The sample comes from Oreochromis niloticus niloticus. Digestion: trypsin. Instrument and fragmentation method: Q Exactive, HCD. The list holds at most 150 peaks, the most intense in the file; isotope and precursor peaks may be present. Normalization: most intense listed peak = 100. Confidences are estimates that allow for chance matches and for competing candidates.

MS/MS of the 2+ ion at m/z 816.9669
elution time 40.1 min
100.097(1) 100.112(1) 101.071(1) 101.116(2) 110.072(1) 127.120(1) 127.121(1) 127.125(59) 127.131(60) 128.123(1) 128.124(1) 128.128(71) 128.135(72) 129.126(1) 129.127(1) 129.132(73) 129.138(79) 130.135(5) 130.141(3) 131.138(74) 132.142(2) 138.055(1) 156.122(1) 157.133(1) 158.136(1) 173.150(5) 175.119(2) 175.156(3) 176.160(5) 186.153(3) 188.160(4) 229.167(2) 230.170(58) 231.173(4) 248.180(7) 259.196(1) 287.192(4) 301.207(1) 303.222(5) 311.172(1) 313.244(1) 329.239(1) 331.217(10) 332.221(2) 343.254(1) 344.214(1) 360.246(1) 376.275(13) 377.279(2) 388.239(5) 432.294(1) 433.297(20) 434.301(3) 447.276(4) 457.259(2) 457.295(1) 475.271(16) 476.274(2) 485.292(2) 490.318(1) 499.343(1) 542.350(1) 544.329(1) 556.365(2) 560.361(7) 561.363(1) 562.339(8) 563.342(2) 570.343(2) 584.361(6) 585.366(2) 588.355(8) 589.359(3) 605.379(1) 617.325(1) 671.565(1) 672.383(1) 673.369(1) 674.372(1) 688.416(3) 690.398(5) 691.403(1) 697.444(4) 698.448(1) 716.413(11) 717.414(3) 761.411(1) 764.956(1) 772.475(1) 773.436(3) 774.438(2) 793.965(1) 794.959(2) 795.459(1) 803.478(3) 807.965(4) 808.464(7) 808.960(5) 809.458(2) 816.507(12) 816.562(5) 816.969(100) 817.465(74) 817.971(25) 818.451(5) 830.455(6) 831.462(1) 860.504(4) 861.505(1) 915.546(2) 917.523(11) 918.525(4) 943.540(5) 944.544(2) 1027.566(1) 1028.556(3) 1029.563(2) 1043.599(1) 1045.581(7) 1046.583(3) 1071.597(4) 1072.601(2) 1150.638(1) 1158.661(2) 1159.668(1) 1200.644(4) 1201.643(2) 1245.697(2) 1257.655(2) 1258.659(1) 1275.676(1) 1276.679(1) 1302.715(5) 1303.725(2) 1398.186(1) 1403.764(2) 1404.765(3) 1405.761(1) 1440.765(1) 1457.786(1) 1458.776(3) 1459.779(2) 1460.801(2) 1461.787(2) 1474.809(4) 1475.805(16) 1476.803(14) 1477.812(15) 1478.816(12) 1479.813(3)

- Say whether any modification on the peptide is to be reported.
  Yes, specifically a TMT 6/10/11-plex tag on the N-terminus and a TMT 6/10/11-plex tag on K12.

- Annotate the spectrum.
  376.275 y1 +K[+229.1629], 433.297 y2 +G, 562.339 y3 +E, 690.398 y4 +Q, 803.478 y5 +L, 860.504 y6 +G, 917.523 y7 +G, 1045.581 y8 +Q, 1158.661 y9 +I, 1245.697 y10 +S, 1302.715 y11 +G, 331.217 b1 +[+229.1629]-T, 388.239 b2 +G, 475.271 b3 +S, 588.355 b4 +I, 716.413 b5 +Q, 773.436 b6 +G, 830.455 b7 +G, 943.540 b8 +L, 1071.597 b9 +Q, 1200.644 b10 +E, 1257.655 b11 +G, 544.329 y3-18, 672.383 y4-18, 673.369 y4-17, 1027.566 y8-18, 1028.556 y8-17, 457.259 b3-18, 570.343 b4-18, 303.222 a1, 360.246 a2, 447.276 a3, 560.361 a4, 688.416 a5, 915.546 a8, 1043.599 a9, 807.965 precursor-18^2+, 816.969 precursor^2+, 101.071 Q immonium, 230.170 intact tag, 127.120 reporter, 127.121 reporter, 127.125 reporter, 127.131 reporter, 128.123 reporter, 128.124 reporter, 128.128 reporter, 128.135 reporter, 129.126 reporter, 129.127 reporter, 129.132 reporter, 129.138 reporter, 130.135 reporter, 130.141 reporter, 131.138 reporter, 132.142 reporter isotope, 231.173 intact tag isotope, 332.221 b1 isotope, 377.279 y1 isotope, 434.301 y2 isotope, 476.274 b3 isotope, 561.363 a4 isotope, 563.342 y3 isotope, 589.359 b4 isotope, 691.403 y4 isotope, 717.414 b5 isotope, 774.438 b6 isotope, 808.464 precursor-18^2+ isotope, 808.960 precursor-18^2+ 2nd isotope, 809.458 precursor-18^2+ 3rd isotope, 817.465 precursor^2+ isotope, 817.971 precursor^2+ 2nd isotope, 831.462 b7 isotope, 861.505 y6 isotope, 918.525 y7 isotope, 944.544 b8 isotope, 1029.563 y8-17 isotope, 1046.583 y8 isotope, 1072.601 b9 isotope, 1159.668 y9 isotope, 1201.643 b10 isotope, 1258.659 b11 isotope, 1303.725 y11 isotope

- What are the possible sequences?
  [+229.1629]-TGSIQGGLQEGK[+229.1629] - 0.99

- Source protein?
  Galectin (lgals9l3, I3KBZ5), residues 17 to 28.